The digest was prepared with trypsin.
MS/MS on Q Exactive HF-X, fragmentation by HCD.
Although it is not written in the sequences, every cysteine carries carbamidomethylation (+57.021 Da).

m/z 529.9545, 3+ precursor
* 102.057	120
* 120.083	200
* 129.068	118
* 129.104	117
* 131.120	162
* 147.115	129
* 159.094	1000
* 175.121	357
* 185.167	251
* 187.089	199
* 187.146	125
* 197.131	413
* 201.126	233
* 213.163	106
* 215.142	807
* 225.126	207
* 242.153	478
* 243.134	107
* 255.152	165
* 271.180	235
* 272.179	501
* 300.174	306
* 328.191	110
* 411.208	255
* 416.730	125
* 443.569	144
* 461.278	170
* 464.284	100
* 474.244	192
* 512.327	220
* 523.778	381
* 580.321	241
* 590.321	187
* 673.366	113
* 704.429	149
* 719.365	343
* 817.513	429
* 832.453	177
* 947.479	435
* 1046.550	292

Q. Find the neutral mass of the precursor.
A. 1586.842 Da, the result of (m/z minus 1.00728) times 3.

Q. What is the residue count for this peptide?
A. Residue count: 13.

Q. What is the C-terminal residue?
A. K = lysine.

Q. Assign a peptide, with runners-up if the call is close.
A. EIWLVDIEEGKEK
P(correct): 99%

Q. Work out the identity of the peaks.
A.
  147.115 y1+
  461.278 y4+
  590.321 y5+
  719.365 y6+
  832.453 y7+
  416.730 y7++
  947.479 y8+
  474.244 y8++
  1046.550 y9+
  523.778 y9++
  580.321 y10++
  673.366 y11++
  243.134 b2+
  129.104 y1-H2O+
  225.126 b2-H2O+
  411.208 b3-H2O+
  102.057 a1+
  215.142 a2+
  185.167 int. LV-CO
  213.163 int. LV
  272.179 int. IW-CO
  300.174 int. IW
  328.191 int. LVD
  512.327 int. IWLV
  159.094 imm. W